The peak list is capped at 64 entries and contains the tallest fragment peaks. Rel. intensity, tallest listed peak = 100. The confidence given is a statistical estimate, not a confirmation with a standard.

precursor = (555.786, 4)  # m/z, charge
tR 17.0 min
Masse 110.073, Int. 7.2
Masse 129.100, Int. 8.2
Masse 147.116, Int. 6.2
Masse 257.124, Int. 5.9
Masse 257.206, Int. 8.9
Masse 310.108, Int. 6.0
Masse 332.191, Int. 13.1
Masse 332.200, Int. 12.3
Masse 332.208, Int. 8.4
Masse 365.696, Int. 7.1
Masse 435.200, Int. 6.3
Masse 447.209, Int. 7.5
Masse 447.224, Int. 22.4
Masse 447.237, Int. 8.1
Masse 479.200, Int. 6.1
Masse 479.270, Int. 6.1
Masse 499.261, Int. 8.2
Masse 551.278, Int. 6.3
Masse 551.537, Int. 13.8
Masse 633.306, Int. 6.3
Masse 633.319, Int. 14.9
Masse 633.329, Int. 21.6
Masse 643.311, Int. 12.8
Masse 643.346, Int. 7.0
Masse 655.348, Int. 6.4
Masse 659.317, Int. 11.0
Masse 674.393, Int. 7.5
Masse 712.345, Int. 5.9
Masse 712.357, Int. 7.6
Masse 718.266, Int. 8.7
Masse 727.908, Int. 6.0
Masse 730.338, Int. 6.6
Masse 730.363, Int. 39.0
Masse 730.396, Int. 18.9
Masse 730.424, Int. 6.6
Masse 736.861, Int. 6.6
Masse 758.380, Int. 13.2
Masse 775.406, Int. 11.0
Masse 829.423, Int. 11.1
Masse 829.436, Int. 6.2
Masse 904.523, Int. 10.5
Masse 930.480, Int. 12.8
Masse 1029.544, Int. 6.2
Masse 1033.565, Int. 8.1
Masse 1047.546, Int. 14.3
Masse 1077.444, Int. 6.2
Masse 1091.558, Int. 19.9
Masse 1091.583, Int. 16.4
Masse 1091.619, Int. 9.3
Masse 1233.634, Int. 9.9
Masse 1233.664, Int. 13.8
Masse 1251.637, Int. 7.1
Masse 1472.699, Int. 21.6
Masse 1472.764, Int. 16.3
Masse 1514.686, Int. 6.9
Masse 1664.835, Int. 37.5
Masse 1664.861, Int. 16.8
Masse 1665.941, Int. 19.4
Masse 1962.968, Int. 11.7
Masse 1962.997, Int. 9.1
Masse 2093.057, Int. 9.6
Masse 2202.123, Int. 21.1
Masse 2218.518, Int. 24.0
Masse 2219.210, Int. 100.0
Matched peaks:
m/z 147.116: y1
m/z 332.191: y3
m/z 447.224: y4
m/z 633.319: y6
m/z 730.363: y7
m/z 365.696: y7++
m/z 930.480: y9
m/z 1962.997: y17
m/z 129.100: y1-H2O
m/z 712.357: y7-H2O
m/z 1472.699: b12-H2O
m/z 736.861: b12-H2O++
m/z 829.423: b14-NH3++
m/z 551.278: parent-H2O++++
m/z 551.537: parent-NH3++++
m/z 435.200: int. DYR
m/z 110.073: imm H
Matches:
  EQSVDYRHKFSLPSVDGQK	fairly high, 90%
Chemical formula: C97H150N28O32; Calculated monoisotopic mass: 2219.0971 Da; Bonds covered: 7 of 18; Source protein: Cytokine receptor common subunit gamma (IL2RG, P31785); Organism: Homo sapiens

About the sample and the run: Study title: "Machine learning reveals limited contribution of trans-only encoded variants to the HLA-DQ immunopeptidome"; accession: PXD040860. Taxonomy: Homo sapiens. Experimental condition: run type: fraction series; strain: IHW09100; material: HLA-homozygous B lymphoblastoid cells; medium: RPMI with 15% fetal bovine serum and sodium pyruvate; extract: HLA-DQ-bound peptides (SPVL3 antibody affinity eluate); fraction: RP-HPLC fraction 19. Keep in mind that nobody digested this sample with a protease before measuring it. Data acquired on TripleTOF 5600.